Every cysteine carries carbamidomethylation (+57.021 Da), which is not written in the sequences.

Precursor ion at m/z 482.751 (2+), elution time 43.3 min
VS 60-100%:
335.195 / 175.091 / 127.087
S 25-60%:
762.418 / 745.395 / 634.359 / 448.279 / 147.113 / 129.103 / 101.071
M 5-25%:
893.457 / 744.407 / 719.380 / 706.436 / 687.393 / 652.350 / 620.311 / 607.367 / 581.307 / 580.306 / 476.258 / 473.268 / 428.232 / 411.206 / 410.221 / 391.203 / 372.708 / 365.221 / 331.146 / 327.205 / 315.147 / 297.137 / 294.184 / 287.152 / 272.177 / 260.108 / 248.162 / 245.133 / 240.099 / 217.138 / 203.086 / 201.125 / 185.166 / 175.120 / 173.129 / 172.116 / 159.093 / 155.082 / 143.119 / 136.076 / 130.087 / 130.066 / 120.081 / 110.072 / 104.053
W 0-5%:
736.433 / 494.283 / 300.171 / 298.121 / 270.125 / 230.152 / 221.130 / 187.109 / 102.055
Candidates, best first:
1. AMQWISTK - very high, 99%
Chemical formula: C43H69N11O12S; Backbone bonds with an ion: 7 of 7; Protein match: ATP-dependent 6-phosphofructokinase (LOC113922984, A0A6P9F7N5); Residues: 771-778; Protein's organism: Zalophus californianus
Fragment matches:
m/z 101.071: imm. Q
m/z 104.053: imm. M
m/z 129.103: y_1-H2O
m/z 130.087: y_1-NH3
m/z 147.113: y_1
m/z 159.093: imm. W
m/z 173.129: int. IS-CO
m/z 175.091: a_2
m/z 201.125: int. IS
m/z 203.086: b_2
m/z 230.152: y_2-H2O
m/z 248.162: y_2
m/z 260.108: int. MQ
m/z 272.177: int. WI-CO
m/z 287.152: int. QW-CO
m/z 300.171: int. WI
m/z 315.147: int. QW
m/z 331.146: b_3
m/z 335.195: y_3
m/z 372.708: y_6-H2O 2+
m/z 428.232: int. QWI
m/z 448.279: y_4
m/z 634.359: y_5
m/z 744.407: y_6-H2O
m/z 745.395: y_6-NH3
m/z 762.418: y_6
m/z 893.457: y_7

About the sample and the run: The origin of the sample is Zalophus californianus. Proteomics of cerebrospinal fluid from stranded California sea lions to find candidate biomarkers of domoic acid toxicosis. Animals were grouped as acute toxicosis (n=8), chronic toxicosis (n=19) or no toxicosis (n=13), with 40 post-mortem CSF samples analysed label-free. Recorded for this sample: material: cerebrospinal fluid; setting: stranded animals in rehabilitation, collected post-mortem. Protease used: trypsin. Instrument | Orbitrap Fusion Lumos.